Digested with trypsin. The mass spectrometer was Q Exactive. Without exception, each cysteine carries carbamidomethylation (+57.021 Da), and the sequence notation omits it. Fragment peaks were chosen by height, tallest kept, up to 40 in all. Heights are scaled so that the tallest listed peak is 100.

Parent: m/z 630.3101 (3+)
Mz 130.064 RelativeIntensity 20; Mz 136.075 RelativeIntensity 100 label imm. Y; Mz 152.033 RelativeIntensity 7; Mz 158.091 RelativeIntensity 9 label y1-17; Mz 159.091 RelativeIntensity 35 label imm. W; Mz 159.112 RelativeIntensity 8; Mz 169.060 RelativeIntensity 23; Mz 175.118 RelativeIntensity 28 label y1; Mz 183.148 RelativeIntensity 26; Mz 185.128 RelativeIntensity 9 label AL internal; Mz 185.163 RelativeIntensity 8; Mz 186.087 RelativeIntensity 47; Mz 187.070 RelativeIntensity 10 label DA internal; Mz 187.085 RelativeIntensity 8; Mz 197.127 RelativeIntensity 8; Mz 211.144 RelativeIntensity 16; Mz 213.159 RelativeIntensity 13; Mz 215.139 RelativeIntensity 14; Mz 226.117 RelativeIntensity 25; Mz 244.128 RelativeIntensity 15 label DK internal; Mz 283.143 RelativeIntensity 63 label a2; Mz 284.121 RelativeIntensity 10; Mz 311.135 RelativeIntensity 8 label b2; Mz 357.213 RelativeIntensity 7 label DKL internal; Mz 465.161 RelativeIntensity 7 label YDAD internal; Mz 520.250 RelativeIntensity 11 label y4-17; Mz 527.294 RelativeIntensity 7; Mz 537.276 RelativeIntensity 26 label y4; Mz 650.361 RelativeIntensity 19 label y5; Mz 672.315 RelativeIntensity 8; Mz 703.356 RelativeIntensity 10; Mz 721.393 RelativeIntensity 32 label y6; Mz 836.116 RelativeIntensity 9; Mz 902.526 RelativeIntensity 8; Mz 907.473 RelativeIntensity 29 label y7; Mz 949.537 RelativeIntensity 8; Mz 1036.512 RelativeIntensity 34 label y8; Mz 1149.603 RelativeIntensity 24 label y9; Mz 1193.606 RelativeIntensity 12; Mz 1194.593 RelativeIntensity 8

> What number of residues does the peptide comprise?
15 residues.

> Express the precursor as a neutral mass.
From (m/z − 1.00728) × 3 we get 1887.908 Da.

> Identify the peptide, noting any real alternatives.
FYDADKLEWALNTFR
How sure: high, 99%

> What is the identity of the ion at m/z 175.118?
The annotation at m/z 175.118 is y1, which stands for the last residue (R), charge 1+.

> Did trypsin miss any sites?
Number missed: 1, directly after K6.

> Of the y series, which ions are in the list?
y1, y4, y5, y6, y7, y8 and y9.